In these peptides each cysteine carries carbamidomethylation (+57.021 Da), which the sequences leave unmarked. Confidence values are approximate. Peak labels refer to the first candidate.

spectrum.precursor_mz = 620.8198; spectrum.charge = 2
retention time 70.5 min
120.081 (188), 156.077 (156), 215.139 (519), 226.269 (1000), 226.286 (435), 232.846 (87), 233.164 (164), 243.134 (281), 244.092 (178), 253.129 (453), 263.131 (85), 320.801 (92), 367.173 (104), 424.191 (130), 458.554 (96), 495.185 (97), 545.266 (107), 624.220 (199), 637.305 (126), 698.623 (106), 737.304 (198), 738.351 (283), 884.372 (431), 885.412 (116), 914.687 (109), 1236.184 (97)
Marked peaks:
* 156.077 = y1+
* 253.129 = y2+
* 367.173 = y3+
* 424.191 = y4+
* 637.305 = y6+
* 738.351 = y7+
* 885.412 = y8+
* 243.134 = b2+
* 215.139 = a2+
* 120.081 = imm F
Shortlist:
#1 EIIFTNVGNPH | secure
Mods: none | Molecular formula: C56H85N15O17 | Theoretical neutral mass: 1239.6248 Da | Precursor mass error: +0.2 ppm | Neutral mass: 1239.625 Da | Specificity: one end was not made by the enzyme | Stretches of unproven order: E1-I2, N6-V7

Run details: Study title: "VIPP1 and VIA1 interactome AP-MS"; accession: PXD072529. The study's record names Synechocystis sp. PCC 6803 and Chlamydomonas reinhardtii. Sample conditions: extract: co-immunoprecipitation eluate, in-gel trypsin digest. The proteins were cleaved with trypsin. MS2 fragmentation method: HCD.